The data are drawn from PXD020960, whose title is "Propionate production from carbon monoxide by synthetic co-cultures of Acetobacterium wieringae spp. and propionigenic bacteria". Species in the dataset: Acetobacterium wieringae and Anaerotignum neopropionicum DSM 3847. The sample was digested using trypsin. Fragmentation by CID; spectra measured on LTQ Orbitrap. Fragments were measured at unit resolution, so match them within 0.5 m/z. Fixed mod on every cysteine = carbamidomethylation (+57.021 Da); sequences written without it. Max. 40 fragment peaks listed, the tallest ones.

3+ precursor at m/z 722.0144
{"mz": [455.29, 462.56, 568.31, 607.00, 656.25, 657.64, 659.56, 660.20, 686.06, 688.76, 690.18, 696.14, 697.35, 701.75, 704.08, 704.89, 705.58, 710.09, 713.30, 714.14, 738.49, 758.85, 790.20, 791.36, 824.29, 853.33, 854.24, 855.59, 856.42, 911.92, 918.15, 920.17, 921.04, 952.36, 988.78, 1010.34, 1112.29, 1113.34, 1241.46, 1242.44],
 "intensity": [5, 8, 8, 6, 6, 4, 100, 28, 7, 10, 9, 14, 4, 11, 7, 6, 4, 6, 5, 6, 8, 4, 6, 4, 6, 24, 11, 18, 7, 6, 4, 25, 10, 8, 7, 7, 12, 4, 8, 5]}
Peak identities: y(6) = 738.49; y(7) = 853.33; y(8) = 952.36; y(9) = 1112.29; y(10) = 1241.46; y(14)++ = 855.59; y(15)++ = 920.17; y(16)+++ = 659.56; b(4) = 455.29; b(5) = 568.31; b(6) = 696.14; b(7) = 824.29; b(10)++ = 607.00; b(11)++ = 656.25; y(7) isotope = 854.24; y(9) isotope = 1113.34; y(10) isotope = 1242.44
Best match: TSHEIQKVECVDYDELAK
Assignment confidence: firm, 99%
Competing matches: n/a
Calculated mass: 2163.0154 Da; Explained intensity: 61%; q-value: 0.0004; Source protein: Pyruvate:ferredoxin oxidoreductase (nifJ_3, A0A136WEC6); Residues: 176-193; Organism: Anaerotignum neopropionicum; Measured neutral mass: 2163.021 Da